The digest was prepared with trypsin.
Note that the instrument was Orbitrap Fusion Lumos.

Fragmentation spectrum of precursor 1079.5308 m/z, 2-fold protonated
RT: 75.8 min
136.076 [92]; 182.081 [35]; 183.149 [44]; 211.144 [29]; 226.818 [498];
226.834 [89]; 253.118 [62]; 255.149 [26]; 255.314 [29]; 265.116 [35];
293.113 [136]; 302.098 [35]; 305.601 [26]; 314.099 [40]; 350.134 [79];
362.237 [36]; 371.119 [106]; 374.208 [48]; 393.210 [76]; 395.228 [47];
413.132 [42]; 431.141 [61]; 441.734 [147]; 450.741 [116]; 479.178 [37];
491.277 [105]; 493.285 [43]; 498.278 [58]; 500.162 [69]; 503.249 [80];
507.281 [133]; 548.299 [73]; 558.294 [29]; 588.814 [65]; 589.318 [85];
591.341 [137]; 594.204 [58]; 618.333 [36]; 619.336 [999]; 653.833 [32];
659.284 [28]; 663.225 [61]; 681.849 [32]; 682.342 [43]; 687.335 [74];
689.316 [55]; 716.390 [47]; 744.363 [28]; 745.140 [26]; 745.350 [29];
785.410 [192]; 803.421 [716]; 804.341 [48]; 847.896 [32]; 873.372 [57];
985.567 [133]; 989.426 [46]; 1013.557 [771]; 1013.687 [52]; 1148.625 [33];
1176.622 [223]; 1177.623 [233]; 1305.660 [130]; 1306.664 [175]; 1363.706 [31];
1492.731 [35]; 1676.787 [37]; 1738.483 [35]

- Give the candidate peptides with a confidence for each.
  {"[TMTpro]-GEGAPSPIYEGEDSVIAY": 0.99}

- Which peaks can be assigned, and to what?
  619.336 [b4], 1013.557 [b8], 803.421 [b6], 1177.623 [b9 M+1], 1176.622 [b9], 785.410 [b6-H2O], 1306.664 [b10 M+1], 591.341 [a4], 293.113 [internal YE], 985.567 [a8], 1305.660 [b10], 491.277 [b2], 136.076 [imm Y], 503.249 [internal PIYE], 350.134 [internal YEG], 687.335 [internal PSPIYE], 548.299 [b3], 253.118 [y2], 431.141 [internal EGED], 689.316 [internal PIYEGE], 374.208 [internal PIY], 716.390 [b5], 395.228 [internal PSPI], 183.149 [internal PI-CO], 479.178 [internal YEGE], 362.237 [b1], 182.081 [y1], 265.116 [internal YE-CO], 302.098 [internal GED], 1148.625 [a9], 211.144 [internal PI], 558.294 [internal PSPIY]

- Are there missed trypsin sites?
  The peptide contains none.